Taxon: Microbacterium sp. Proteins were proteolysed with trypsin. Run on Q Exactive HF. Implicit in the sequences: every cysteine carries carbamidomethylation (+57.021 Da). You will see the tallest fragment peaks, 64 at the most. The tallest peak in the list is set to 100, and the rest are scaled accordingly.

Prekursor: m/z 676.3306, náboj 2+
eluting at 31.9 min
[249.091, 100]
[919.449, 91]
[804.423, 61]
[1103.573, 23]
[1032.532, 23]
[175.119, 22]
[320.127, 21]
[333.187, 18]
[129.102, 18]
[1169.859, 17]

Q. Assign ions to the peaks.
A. {"y1 +R": 175.119, "y3 +SA": 333.187, "y8": 804.423, "y9 +D": 919.449, "y10 +I": 1032.532, "y11 +A": 1103.573, "b2 +M[Oxidation]T": 249.091, "b3 +A": 320.127}

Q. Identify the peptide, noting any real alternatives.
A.
#1 M[Oxidation]TAIDGAETISAR: high, 99%